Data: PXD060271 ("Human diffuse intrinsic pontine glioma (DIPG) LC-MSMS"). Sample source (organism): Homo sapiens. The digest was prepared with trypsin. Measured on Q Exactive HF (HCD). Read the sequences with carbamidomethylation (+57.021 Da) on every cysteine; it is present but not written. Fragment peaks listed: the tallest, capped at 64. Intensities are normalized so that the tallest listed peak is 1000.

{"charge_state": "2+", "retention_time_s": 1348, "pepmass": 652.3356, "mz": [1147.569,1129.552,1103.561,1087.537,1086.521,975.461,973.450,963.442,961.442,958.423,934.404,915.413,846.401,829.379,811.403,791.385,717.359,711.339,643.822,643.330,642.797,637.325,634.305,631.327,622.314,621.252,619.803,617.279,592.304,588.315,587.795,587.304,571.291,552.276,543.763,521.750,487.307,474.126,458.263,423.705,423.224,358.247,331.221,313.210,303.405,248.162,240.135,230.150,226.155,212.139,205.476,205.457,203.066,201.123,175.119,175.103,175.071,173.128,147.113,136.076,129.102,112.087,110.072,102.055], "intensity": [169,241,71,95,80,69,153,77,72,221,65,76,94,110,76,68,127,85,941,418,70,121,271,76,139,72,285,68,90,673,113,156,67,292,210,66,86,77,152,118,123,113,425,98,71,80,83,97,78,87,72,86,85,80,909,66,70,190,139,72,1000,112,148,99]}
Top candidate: SLKEEEQERR
Probability correct: 99%
Elemental formula: C52H90N18O21
Precursor mass error: +3.0 ppm
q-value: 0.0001
Source protein: G patch domain-containing protein 11 (GPATCH11, Q8N954)
Location: 76-85
Protein's organism: Homo sapiens
Residues whose order the peaks leave open: S1-L2, Q7-E8
Peak annotations: y(1) +R = 175.119, y(2) +R = 331.221, y(4) +QE = 588.315, y(5) +E = 717.359, y(6) +E = 846.401, y(6)^2 = 423.705, y(7) +E = 975.461, y(8) +K = 1103.561, y(8)^2 = 552.276, b(2) +SL = 201.123, b(4) +KE = 458.263, b(5) +E = 587.304, b(8) +EQE = 973.450, b(9) +R = 1129.552, y(2)-18 = 313.210, y(4)-17 = 571.291, y(6)-17 = 829.379, y(7)-17 = 958.423, y(8)-17 = 1086.521, y(8)-17^2 = 543.763, a(2) = 173.128, p-18^2 = 643.330, p-17^2 = 643.822, imm. E = 102.055, imm. R-17 = 112.087